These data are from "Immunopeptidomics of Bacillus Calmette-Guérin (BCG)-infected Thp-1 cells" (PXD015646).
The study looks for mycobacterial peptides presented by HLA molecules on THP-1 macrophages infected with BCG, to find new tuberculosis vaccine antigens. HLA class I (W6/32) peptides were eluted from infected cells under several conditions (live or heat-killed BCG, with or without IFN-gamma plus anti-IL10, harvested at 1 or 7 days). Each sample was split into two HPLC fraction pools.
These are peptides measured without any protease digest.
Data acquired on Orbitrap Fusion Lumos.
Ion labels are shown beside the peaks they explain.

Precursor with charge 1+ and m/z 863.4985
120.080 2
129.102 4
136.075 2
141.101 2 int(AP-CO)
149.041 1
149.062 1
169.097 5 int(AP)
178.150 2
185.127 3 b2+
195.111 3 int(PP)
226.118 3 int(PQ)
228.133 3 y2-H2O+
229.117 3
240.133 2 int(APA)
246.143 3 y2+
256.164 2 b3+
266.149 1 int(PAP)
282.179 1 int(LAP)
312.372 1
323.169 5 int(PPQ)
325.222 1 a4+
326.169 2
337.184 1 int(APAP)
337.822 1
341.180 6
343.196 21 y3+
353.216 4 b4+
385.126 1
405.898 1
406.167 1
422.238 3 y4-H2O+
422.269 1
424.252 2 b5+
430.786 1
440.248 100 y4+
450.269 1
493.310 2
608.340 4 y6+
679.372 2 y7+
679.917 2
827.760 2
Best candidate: ALAPAPPQV
Confidence in the match: 98%
Not ruled out: none
Molecular formula: C40H66N10O11; Calculated mass: 862.4913 Da; Mass error: -0.0 ppm; Matched intensity: 82%; From protein: Transcription factor p65 (RELA, Q04206); Position in protein: 378-386; Measured neutral mass: 862.491 Da; Order taken from the database: A1-L2, Q8-V9